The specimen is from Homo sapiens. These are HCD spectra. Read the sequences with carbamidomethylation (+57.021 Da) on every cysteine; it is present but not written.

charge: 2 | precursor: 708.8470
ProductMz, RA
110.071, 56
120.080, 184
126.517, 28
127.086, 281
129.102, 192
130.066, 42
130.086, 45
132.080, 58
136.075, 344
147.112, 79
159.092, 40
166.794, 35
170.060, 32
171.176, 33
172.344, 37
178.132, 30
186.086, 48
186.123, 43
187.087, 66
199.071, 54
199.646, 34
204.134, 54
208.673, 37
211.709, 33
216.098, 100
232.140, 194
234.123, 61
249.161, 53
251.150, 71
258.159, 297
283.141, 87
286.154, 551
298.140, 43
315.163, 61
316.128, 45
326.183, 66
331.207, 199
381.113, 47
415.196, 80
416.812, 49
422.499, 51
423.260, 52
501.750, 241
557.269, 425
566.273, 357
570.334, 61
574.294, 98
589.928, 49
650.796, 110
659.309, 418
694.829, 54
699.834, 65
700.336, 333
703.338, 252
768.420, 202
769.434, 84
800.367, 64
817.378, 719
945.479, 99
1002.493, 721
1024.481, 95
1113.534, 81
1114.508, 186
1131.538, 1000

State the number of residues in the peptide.
Number of residues: 12.

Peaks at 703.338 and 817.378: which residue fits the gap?
The observed gap, 114.040, agrees with the residue mass of asparagine (N), 114.043.

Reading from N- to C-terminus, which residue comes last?
Residue: arginine (R).

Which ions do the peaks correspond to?
| m/z | ion |
|---|---|
| 232.140 | y2 +GR |
| 331.207 | y3 +V |
| 574.294 | y5 +NE |
| 703.338 | y6 +E |
| 817.378 | y7 +N |
| 945.479 | y8 +K |
| 1002.493 | y9 +G |
| 501.750 | y9(2+) |
| 1131.538 | y10 +E |
| 566.273 | y10(2+) |
| 659.309 | y11(2+) +W |
| 286.154 | b2 +VW |
| 415.196 | b3 +E |
| 557.269 | y5-NH3 |
| 1113.534 | y10-H2O |
| 1114.508 | y10-NH3 |
| 650.796 | y11-NH3(2+) |
| 258.159 | a2 |
| 699.834 | precursor-H2O(2+) |
| 700.336 | precursor-NH3(2+) |
| 186.123 | internal GK |
| 315.163 | internal EGK |
| 316.128 | internal WE |
| 159.092 | imm(W) |

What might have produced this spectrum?
VWEGKNENEVGR 99%

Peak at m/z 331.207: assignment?
The peak at m/z 331.207 is assigned to y3, which represents the last 3 residues (VGR), charge 1+.

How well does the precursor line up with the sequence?
theoretical_mz=708.8469; error=+0.1 ppm.

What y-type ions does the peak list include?
y2, y3, y5, y6, y7, y8, y9, y10 and y11.

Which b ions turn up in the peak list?
b2 and b3.